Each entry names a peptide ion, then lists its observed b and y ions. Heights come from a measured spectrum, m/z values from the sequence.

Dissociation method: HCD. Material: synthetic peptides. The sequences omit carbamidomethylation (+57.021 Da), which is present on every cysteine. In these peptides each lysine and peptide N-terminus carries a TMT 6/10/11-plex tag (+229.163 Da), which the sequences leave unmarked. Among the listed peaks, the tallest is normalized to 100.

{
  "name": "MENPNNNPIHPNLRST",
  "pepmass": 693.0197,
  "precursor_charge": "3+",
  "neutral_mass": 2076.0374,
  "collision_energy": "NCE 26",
  "productMz": [412.722, 517.791, 604.296, 695.840, 824.437, 1034.574, 1043.478, 1253.615],
  "i": [50, 75, 50, 100, 75, 50, 50, 25],
  "label": ["y7++", "y9++", "b3", "b10++", "y7", "y9", "b7", "b9"]
}

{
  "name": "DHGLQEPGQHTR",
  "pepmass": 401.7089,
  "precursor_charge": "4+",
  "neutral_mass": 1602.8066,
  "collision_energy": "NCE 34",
  "productMz": [175.119, 181.100, 207.116, 241.632, 270.142, 276.167, 299.656, 326.684, 345.197, 348.183, 390.714, 413.226, 455.235, 482.256, 503.761, 532.272, 539.278, 541.284, 598.306, 652.362, 695.358, 780.420, 824.401, 909.463, 952.460],
  "i": [39, 2, 23, 100, 72, 48, 7, 24, 64, 58, 61, 68, 55, 28, 6, 5, 63, 20, 38, 42, 54, 9, 6, 8, 3],
  "label": ["y1", "y4+++", "y3++", "b2++", "b3++", "y2", "y5++", "b4++", "b1", "y6++", "b5++", "y3", "b6++", "b2", "b7++", "b8++", "b3", "y4", "y5", "b4", "y6", "b5", "y7", "b6", "y8"]
}

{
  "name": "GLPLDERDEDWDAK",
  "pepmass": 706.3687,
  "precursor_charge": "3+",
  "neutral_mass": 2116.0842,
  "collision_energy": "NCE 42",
  "productMz": [287.192, 376.276, 400.276, 447.313, 497.328, 505.795, 562.340, 563.309, 610.413, 627.830, 632.312, 685.344, 696.833, 725.440, 748.419, 754.347, 835.897, 854.482, 859.415, 863.446, 992.489, 1107.516],
  "i": [86, 33, 100, 92, 7, 4, 27, 9, 16, 4, 6, 17, 22, 53, 25, 1, 7, 6, 4, 7, 3, 4],
  "label": ["b1", "y1", "b2", "y2", "b3", "b7++", "y3", "b8++", "b4", "b9++", "y8++", "b10++", "y9++", "b5", "y4", "y10++", "b12++", "b6", "y12++", "y5", "y6", "y7"]
}

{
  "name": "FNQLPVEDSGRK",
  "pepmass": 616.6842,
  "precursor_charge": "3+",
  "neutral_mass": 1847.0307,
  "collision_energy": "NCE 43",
  "productMz": [266.692, 295.203, 338.719, 376.276, 377.239, 396.232, 460.754, 491.282, 510.288, 532.377, 558.814, 589.398, 615.356, 619.340, 676.430, 732.424, 736.407, 791.457, 829.477, 920.500, 928.545, 1019.568, 1057.588, 1116.621, 1172.615, 1229.705],
  "i": [2, 3, 86, 52, 34, 17, 4, 49, 2, 1, 21, 3, 4, 100, 24, 33, 3, 6, 2, 3, 2, 3, 2, 25, 2, 3],
  "label": ["y2++", "y3++", "y4++", "y1", "b1", "y5++", "y6++", "b2", "y7++", "y2", "y8++", "y3", "y9++", "b3", "y4", "b4", "y11++", "y5", "b5", "y6", "b6", "y7", "b7", "y8", "b8", "y9"]
}

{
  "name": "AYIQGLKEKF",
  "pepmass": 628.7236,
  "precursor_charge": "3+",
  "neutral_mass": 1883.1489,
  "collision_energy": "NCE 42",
  "productMz": [166.086, 301.207, 464.271, 505.326, 523.344, 577.355, 590.379, 652.387, 654.408, 681.413, 705.413, 710.950, 762.435, 792.482, 875.519, 1009.645, 1179.750, 1307.809],
  "i": [8, 70, 100, 7, 41, 57, 16, 25, 15, 9, 40, 19, 32, 21, 20, 12, 23, 10],
  "label": ["y1", "b1", "b2", "y4++", "y2", "b3", "y6++", "y3", "y7++", "b8++", "b4", "y8++", "b5", "y9++", "b6", "y4", "y6", "y7"]
}